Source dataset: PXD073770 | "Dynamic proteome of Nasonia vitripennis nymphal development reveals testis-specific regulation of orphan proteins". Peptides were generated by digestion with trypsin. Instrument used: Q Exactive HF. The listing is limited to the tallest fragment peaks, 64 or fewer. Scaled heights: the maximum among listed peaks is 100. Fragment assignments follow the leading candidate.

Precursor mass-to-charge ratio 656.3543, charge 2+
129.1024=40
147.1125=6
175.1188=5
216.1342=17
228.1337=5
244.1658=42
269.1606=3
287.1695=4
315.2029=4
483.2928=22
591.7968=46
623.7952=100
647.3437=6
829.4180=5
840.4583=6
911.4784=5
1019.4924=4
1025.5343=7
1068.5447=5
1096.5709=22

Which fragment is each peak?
{"y1-H2O": 129.1024, "y1": 147.1125, "b2": 216.1342, "y2": 244.1658, "b3-H2O": 269.1606, "b3": 287.1695, "y3": 315.2029, "y5": 483.2928, "precursor-H2O 2+": 647.3437, "b8": 829.4180, "y8": 840.4583, "y10": 1025.5343, "b11": 1068.5447, "y11": 1096.5709}

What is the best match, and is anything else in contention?
SKANATQQPAAPK
Conf.: 99%

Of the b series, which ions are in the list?
b2, b3, b8 and b11.

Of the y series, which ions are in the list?
y1, y2, y3, y5, y8, y10 and y11.